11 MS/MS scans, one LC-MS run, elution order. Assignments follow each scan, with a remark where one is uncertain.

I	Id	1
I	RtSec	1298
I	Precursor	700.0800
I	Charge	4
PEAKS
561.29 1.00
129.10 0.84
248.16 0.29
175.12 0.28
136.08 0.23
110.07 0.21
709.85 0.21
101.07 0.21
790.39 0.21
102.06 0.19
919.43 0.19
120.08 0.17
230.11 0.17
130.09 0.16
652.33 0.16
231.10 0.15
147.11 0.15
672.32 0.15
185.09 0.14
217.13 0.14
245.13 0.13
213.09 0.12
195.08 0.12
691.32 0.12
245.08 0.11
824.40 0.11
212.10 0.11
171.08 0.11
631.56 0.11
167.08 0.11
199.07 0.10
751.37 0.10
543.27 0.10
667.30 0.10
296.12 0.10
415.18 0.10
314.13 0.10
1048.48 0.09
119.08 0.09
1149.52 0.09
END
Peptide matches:
  KKKPFMLDEEGDTQTEETQPSETK selected as M+1 (prob. 60%)
  KKKPFMLDEEGDTQ[+0.9840]TEETQPSETK (prob. 30%)
Either deamidation, or the instrument picked a heavier isotope.
Assignments (best match):
101.07  Q immonium
102.06  E immonium
120.08  F immonium
129.10  b2++
130.09  y1-NH3
147.11  y1
167.08  PS-H2O internal
185.09  PS internal
212.10  TQ-H2O internal
213.09  TE-H2O internal
217.13  PF-CO internal
230.11  TQ internal
231.10  TE internal
245.08  DE internal
245.13  PF internal
248.16  y2
296.12  PSE-H2O internal
314.13  PSE internal
415.18  PSET internal
543.27  y5-H2O
561.29  y5
652.33  b11++
672.32  y6-NH3
709.85  b12++
751.37  b13-H2O++
790.39  y7
824.40  b14++
919.43  y8
1048.48  y9
1149.52  y10

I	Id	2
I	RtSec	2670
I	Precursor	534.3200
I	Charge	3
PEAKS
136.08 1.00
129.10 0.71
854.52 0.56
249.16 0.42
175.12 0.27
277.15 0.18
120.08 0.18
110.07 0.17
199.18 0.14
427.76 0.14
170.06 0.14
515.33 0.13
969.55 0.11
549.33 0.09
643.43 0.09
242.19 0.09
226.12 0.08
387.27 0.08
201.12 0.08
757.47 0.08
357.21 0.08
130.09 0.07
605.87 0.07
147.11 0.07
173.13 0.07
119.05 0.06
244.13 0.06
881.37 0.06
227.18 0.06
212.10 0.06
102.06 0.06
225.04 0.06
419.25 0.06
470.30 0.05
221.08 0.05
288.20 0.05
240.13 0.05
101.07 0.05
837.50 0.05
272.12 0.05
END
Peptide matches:
  YLILKDPNKQVIR selected as M+1 (prob. 90%)
Calculated monoisotopic mass: 1598.9508 Da
Order not shown by the fragments: Y1-L2
Assignments:
101.07  Q immonium
136.08  Y immonium
175.12  y1
199.18  LI-CO internal
212.10  PN internal
227.18  LI internal
242.19  LK internal
244.13  KD internal
249.16  a2
277.15  b2
288.20  y2
357.21  LKD internal
387.27  y3
419.25  y7-NH3++
427.76  y7++
470.30  ILKD internal
515.33  y4
549.33  y9++
605.87  y10++
643.43  y5
757.47  y6
837.50  y7-NH3
854.52  y7
969.55  y8

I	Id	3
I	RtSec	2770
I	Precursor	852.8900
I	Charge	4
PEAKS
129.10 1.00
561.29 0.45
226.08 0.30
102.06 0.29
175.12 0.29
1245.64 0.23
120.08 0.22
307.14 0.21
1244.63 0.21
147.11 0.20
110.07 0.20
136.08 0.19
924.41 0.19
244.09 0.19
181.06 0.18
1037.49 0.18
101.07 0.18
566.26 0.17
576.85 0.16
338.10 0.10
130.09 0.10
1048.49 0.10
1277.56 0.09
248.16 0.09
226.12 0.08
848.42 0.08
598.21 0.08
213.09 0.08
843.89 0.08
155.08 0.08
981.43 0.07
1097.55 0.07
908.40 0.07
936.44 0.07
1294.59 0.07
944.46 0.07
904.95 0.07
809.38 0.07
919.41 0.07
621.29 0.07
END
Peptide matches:
  Q[+0.9840]NENEEENLDKEQTGNLKQELDDKSATC[+57.0215]K (prob. 35%)
  QNENEEENLDKEQTGN[+0.9840]LKQELDDKSATC[+57.0215]K (prob. 20%)
  QN[+0.9840]ENEEENLDKEQTGNLKQELDDKSATC[+57.0215]K (prob. 15%)
  QNENEEENLDKEQ[+0.9840]TGNLKQELDDKSATC[+57.0215]K (prob. 5%)
Localization is not certain.
Assignments (best match):
101.07  Q immonium
102.06  a1
129.10  y1-H2O
130.09  y1-NH3
147.11  y1
226.08  b2-H2O
244.09  b2
307.14  y2
566.26  y5
598.21  b5-H2O
809.38  y7
924.41  y8
1037.49  y9
1277.56  y11-NH3
1294.59  y11

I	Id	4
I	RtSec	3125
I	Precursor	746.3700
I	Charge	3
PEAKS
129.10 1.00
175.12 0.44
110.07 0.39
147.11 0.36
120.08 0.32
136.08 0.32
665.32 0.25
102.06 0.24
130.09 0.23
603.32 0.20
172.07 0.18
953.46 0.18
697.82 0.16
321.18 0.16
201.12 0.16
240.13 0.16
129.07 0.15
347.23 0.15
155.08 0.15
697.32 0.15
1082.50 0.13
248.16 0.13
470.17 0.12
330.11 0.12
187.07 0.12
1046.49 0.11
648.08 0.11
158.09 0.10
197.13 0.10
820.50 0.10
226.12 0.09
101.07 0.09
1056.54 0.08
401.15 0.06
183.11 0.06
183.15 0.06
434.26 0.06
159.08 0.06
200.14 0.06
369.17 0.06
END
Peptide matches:
  KQKELENGEVEGEDAFLSSK (prob. 90%)
Calculated monoisotopic mass: 2236.0859 Da
Order not shown by the fragments: K1-E9, G12-F16
Assignments:
101.07  Q immonium
102.06  E immonium
120.08  b2-H2O++
129.10  y1-H2O
130.09  y1-NH3
147.11  y1
240.13  b2-NH3
321.18  y3
434.26  y4
953.46  y9
1046.49  y19-NH3++
1056.54  b9
1082.50  y10

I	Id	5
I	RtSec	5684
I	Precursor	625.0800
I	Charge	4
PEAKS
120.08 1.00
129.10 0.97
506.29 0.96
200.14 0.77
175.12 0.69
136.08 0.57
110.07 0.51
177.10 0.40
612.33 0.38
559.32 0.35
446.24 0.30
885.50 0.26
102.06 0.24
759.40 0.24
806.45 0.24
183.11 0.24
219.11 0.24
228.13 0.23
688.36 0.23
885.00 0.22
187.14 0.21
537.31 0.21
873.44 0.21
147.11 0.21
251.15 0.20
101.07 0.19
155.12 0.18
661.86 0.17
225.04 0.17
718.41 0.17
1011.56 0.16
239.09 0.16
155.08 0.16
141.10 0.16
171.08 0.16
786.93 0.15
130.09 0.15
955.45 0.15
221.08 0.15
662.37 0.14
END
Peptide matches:
  NLENEQPVHLVPDGPVGEQIRR selected as M+1 (prob. 90%)
Calculated monoisotopic mass: 2495.2881 Da
Order not shown by the fragments: N1-L2, E3-Q6, P7-V8, P12-D13, G14-R21
Assignments:
101.07  Q immonium
102.06  E immonium
110.07  H immonium
175.12  y1
200.14  a2
228.13  b2
506.29  y9++
612.33  y11++
661.86  y12++
718.41  y13++
786.93  y14++
885.00  y16++
885.50  y16++ isotope
1011.56  y9

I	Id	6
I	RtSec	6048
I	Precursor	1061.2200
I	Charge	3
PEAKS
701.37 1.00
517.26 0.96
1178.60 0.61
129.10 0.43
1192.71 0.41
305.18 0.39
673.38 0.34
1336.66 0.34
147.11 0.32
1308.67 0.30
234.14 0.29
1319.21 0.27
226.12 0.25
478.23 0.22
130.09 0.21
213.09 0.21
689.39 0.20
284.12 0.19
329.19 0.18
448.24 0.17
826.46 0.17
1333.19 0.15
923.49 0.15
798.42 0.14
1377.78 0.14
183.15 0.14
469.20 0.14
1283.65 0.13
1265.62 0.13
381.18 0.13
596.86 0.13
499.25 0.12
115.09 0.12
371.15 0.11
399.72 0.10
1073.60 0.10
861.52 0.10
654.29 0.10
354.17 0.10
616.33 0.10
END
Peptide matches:
  TARPFGAPPPADSAPQQN[+0.9840]GQPLRPLVPDASK (prob. 95%)
Calculated monoisotopic mass: 3180.6316 Da
Order not shown by the fragments: T1-R3, P4-A7, P10-D12, P15-N18, G19-Q20, P21-R23, P24-L25, P27-D28
Assignments:
129.10  y1-H2O
130.09  y1-NH3
147.11  y1
213.09  PD internal
226.12  PQ internal
234.14  y2
284.12  PAD internal
305.18  y3
329.19  b3
354.17  PQQ internal
371.15  PADS internal
381.18  PPAD internal
399.72  b8++
448.24  b9++
469.20  PQQN[+0.9840] internal
478.23  PPPAD internal
499.25  y5-H2O
517.26  y5
596.86  y11++
616.33  y6
654.29  PQQN[+0.9840]GQ internal
673.38  a7
689.39  y13++
701.37  b7
798.42  b8
826.46  y8
923.49  y17++
1178.60  b12
1192.71  y11
1265.62  b13
1283.65  b25++
1308.67  a14
1333.19  b26++
1336.66  b14
1377.78  y13

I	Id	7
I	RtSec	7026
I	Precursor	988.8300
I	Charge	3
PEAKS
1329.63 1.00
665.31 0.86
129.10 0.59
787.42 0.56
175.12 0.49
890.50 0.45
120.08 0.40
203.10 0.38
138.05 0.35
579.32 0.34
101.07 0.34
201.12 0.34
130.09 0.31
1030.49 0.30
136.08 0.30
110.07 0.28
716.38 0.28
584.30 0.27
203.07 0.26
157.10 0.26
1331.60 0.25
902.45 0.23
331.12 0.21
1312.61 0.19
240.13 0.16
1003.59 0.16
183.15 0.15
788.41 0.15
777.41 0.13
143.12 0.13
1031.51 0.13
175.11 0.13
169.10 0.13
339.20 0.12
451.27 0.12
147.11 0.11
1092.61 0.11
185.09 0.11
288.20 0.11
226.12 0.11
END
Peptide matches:
  TTPLQTHSIIISDQ[+0.9840]VPSDQDAHQYLR (prob. 50%)
  TTPLQTHSIIISDQVPSDQDAHQYLR selected as M+1 (prob. 35%)
Either deamidation, or the instrument picked a heavier isotope.
Assignments (best match):
101.07  Q immonium
110.07  H immonium
136.08  Y immonium
175.11  a2
175.12  y1
185.09  b2-H2O
201.12  SI internal
203.07  SD internal
203.10  b2
288.20  y2
331.12  SDQ internal
339.20  PLQ internal
451.27  y3
579.32  y4
665.31  y11++
716.38  y5
787.42  y6
902.45  y7
1030.49  y8
1092.61  b10
1312.61  y11-NH3
1329.63  y11

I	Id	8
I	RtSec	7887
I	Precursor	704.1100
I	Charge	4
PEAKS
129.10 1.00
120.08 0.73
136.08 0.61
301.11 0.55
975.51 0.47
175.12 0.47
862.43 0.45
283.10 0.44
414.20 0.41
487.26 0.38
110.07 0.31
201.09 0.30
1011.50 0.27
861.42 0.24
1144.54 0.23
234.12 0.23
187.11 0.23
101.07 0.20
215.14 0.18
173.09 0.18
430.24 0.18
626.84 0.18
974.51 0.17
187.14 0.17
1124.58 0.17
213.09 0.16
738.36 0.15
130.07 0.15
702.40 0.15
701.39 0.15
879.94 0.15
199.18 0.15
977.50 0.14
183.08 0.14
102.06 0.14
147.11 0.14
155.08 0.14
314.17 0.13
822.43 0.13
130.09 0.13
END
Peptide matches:
  EALLGVQEDVDEYVKLGHEEQQKR selected as M+1 (prob. 90%)
Calculated monoisotopic mass: 2811.4039 Da
Order not shown by the fragments: E1-A2, L4-V10, E12-V14, G17-K23
Assignments:
101.07  Q immonium
102.06  a1
110.07  H immonium
136.08  Y immonium
173.09  a2
175.12  y1
183.08  b2-H2O
201.09  b2
314.17  b3
414.20  GVQE internal
626.84  y10++
822.43  y13++
879.94  y14++
1011.50  y8
1124.58  y9

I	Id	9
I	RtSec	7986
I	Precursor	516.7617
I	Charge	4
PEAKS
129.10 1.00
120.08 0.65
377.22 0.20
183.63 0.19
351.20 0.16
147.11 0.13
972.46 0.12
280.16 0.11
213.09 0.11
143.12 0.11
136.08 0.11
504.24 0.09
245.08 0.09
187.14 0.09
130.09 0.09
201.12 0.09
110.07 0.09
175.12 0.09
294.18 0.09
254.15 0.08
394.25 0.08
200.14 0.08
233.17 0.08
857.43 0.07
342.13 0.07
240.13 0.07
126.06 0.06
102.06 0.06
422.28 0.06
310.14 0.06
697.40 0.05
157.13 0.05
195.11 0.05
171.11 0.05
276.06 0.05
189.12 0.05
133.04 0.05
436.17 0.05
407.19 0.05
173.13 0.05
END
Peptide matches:
  AKPPPPDEFLDC[+57.0215]FQKFK (prob. 99%)
Calculated monoisotopic mass: 2063.0186 Da
Order not shown by the fragments: A1-K2, P5-L10, F13-Q14
Assignments:
102.06  E immonium
120.08  F immonium
129.10  y1-H2O
130.09  y1-NH3
133.04  C(cam) immonium
147.11  y1
200.14  b2
280.16  b3-NH3
294.18  y2
310.14  PPD internal
342.13  PDE internal
377.22  b4-NH3
394.25  b4
407.19  PPPD internal
422.28  y3
436.17  C[+57.0215]FQ internal
504.24  PPPPD internal
697.40  y5
857.43  y6
972.46  y7

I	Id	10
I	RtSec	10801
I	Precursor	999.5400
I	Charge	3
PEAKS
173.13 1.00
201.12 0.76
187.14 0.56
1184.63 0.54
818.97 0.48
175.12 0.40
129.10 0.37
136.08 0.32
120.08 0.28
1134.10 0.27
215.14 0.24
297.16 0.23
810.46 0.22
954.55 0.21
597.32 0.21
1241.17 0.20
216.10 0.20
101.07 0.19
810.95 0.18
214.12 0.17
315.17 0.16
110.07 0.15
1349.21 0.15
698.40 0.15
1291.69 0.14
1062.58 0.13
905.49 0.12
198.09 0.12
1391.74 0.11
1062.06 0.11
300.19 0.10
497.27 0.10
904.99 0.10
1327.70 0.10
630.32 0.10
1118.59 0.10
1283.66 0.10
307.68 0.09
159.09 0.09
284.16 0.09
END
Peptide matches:
  TVVNTITGSTNVGDQLPTGQLSVVPWRR selected as M+1 (prob. 90%)
Calculated monoisotopic mass: 2994.5887 Da
Order not shown by the fragments: T1-V2, G8-S9, T10-V12, G13-D14, Q15-L16, P17-V24, P25-R27
Assignments:
101.07  Q immonium
159.09  W immonium
173.13  a2
175.12  y1
187.14  TI-CO internal
198.09  NT-H2O internal
201.12  b2
214.12  VN internal
215.14  TI internal
216.10  NT internal
297.16  VNT-H2O internal
300.19  b3
307.68  y4++
315.17  VNT internal
497.27  b5-H2O
597.32  y4-NH3
698.40  y12++
810.46  y14-NH3++
818.97  y14++
904.99  y16++
905.49  y16++ isotope
1062.06  y19++
1134.10  y21++
1184.63  y22++
1241.17  y23++
1291.69  y24++

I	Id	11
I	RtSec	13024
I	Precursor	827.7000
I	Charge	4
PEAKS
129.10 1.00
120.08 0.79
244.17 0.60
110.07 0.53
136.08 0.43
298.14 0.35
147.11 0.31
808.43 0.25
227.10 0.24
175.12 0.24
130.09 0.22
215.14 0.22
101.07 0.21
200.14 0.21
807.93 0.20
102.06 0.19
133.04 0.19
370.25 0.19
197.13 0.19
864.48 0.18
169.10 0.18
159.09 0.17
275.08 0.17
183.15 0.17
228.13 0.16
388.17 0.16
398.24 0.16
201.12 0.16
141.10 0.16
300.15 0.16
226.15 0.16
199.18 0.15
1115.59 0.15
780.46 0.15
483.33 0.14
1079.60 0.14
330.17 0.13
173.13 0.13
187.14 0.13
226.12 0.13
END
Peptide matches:
  IKQLPAEIGELC[+57.0215]N[+0.9840]LITLDVAHNQLEHLPK (prob. 70%)
  IKQLPAEIGELC[+57.0215]NLITLDVAHNQLEHLPK selected as M+1 (prob. 15%)
Either deamidation, or the instrument picked a heavier isotope.
Assignments (best match):
101.07  Q immonium
102.06  E immonium
110.07  H immonium
129.10  y1-H2O
130.09  y1-NH3
133.04  C(cam) immonium
147.11  y1
226.15  y2-H2O
244.17  y2
298.14  PAE internal
300.15  EIG internal
330.17  TLD internal
370.25  b3
483.33  b4
780.46  b7
807.93  y14++
808.43  y14++ isotope
1079.60  b10
1115.59  y9

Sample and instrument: Sampled organism(s): Homo sapiens. The sample was digested using trypsin. Fragmented by HCD.